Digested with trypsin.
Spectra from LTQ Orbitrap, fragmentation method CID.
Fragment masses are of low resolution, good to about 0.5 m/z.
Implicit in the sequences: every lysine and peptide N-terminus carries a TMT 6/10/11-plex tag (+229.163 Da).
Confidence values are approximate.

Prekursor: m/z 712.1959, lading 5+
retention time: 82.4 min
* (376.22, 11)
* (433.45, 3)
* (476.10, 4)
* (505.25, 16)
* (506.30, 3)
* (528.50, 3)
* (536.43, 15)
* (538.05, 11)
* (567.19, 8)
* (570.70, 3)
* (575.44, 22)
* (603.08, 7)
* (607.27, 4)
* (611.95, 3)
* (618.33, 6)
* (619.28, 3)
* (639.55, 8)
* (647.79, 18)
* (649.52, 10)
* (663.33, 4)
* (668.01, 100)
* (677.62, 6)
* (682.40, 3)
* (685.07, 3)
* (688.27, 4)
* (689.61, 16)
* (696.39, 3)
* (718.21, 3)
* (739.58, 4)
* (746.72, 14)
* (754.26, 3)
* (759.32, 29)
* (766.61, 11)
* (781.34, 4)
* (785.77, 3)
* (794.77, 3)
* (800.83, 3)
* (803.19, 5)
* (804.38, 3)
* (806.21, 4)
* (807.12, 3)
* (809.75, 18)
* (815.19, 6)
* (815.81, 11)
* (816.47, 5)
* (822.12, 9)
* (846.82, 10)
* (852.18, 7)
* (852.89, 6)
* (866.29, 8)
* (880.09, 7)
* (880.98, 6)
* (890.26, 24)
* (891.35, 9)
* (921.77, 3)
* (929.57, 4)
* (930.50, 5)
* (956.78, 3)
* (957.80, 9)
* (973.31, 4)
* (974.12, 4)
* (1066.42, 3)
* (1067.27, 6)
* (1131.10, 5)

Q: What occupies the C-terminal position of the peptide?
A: Arginine (R).

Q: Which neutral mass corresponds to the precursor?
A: Computed: 3555.943 Da. Method: (m/z − 1.00728) × 5.

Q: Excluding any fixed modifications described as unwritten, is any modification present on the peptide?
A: No, nothing to report.

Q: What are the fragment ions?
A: 575.44 = y5+ | 866.29 = y13++ | 957.80 = b5+ | 536.43 = b6++ +N | 766.61 = b14+++ | 649.52 = b8++ or y15+++ | 809.75 = y12++ or b15+++ | 890.26 = b17+++ or y8+

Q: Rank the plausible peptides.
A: KGISLNPEQWSQLKEQISDIDDAVR
Confidence: high

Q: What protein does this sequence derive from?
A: Activated RNA polymerase II transcriptional coactivator p15 (SUB1, P53999), residues 101 to 125.

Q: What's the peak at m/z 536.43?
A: The ion b6++ accounts for m/z 536.43: the first 6 residues (KGISLN), charge 2+.